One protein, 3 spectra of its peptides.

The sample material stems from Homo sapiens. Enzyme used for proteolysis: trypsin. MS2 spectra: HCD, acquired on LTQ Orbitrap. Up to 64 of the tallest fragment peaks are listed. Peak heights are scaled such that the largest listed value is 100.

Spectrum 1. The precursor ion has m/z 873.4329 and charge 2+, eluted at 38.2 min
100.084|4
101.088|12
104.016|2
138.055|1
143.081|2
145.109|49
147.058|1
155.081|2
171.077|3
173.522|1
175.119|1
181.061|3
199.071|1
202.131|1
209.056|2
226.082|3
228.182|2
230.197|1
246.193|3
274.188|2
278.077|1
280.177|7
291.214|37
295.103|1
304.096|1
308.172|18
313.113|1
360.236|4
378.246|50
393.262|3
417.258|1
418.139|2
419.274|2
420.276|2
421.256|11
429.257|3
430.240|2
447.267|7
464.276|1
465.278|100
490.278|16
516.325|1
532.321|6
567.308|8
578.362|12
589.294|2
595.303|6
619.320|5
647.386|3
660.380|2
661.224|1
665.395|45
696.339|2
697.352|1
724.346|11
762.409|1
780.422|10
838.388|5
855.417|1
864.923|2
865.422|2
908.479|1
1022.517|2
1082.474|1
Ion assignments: 465.278 is y(3); 378.246 is y(2); 145.109 is intact tag; 665.395 is y(5); 291.214 is y(1); 308.172 is b(1); 578.362 is y(4); 724.346 is b(4); 421.256 is b(2); 780.422 is y(6); 567.308 is a(3); 280.177 is a(1); 447.267 is y(3)-H2O; 595.303 is b(3); 838.388 is b(5); 360.236 is y(2)-H2O; 393.262 is a(2); 647.386 is y(5)-H2O; 1022.517 is y(8); 865.422 is precursor-NH3++ isotope; 418.139 is internal C[Propionamide]EN; 864.923 is precursor-NH3++; 274.188 is y(1)-NH3; 908.479 is y(7); 304.096 is internal C[Propionamide]E; 762.409 is y(6)-H2O
Call: [iTRAQ4plex]-YIC[Propionamide]ENQDSISSK[iTRAQ4plex]
Certainty: fairly confident, 90%

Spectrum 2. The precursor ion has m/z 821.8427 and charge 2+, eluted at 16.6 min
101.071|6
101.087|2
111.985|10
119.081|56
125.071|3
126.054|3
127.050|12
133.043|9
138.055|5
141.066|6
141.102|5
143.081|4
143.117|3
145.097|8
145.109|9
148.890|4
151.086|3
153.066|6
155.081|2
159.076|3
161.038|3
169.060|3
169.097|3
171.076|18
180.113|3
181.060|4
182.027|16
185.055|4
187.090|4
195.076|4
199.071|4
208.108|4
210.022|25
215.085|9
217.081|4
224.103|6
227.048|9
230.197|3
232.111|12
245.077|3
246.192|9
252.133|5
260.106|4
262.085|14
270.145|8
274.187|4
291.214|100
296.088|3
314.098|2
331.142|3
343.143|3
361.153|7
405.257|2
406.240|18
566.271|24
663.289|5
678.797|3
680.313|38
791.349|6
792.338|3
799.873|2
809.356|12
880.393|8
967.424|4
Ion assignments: 291.214 is y(1); 680.313 is y(4); 566.271 is y(3); 406.240 is y(2); 262.085 is b(2); 232.111 is internal C[Carbamidomethyl]V-CO; 809.356 is y(5); 133.043 is immonium C(cam); 145.109 is intact tag; 880.393 is y(6); 361.153 is b(3); 791.349 is y(5)-H2O; 141.066 is internal SA-H2O; 663.289 is y(4)-NH3; 967.424 is y(7); 260.106 is internal C[Carbamidomethyl]V; 217.081 is internal ES; 199.071 is internal ES-H2O; 274.187 is y(1)-NH3; 343.143 is b(3)-H2O; 331.142 is internal C[Carbamidomethyl]VA; 245.077 is internal DE; 159.076 is internal SA
Call: TC[Carbamidomethyl]VADESAENC[Carbamidomethyl]DK[iTRAQ4plex]
Certainty: confident, 99%

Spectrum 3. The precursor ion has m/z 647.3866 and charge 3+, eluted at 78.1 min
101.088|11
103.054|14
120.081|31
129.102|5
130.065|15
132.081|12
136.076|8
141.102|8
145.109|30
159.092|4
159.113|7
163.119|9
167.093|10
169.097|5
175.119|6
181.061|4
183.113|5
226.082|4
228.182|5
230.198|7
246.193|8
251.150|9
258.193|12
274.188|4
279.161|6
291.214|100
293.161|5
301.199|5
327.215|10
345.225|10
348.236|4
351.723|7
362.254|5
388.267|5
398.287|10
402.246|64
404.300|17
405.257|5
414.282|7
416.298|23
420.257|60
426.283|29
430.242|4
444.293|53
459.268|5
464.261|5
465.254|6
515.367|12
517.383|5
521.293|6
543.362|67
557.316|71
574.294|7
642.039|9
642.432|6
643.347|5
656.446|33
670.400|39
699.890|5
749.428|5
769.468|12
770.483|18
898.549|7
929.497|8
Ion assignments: 291.214 is y(1); 557.316 is y(3); 543.362 is b(4); 402.246 is y(2)-H2O; 420.257 is y(2); 444.293 is b(3); 670.400 is y(4); 656.446 is b(5); 145.109 is intact tag; 426.283 is b(3)-H2O; 416.298 is a(3); 770.483 is b(6); 515.367 is a(4); 769.468 is y(5); 258.193 is b(1); 345.225 is b(2); 327.215 is b(2)-H2O; 251.150 is internal LH; 929.497 is y(6); 898.549 is b(7); 230.198 is a(1); 465.254 is y(6)++; 279.161 is y(3)++; 274.188 is y(1)-NH3
Call: [iTRAQ4plex]-LSVVLNQLC[Carbamidomethyl]VLHEK[iTRAQ4plex]
Certainty: fairly confident, 90%

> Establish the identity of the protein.
Albumin (ALB, P02768).

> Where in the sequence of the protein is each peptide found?
TCVADESAENCDK (76-88), YICENQDSISSK (287-298), LSVVLNQLCVLHEK (477-490).

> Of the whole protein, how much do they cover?
The covered part amounts to 39 of 609 residues (6%).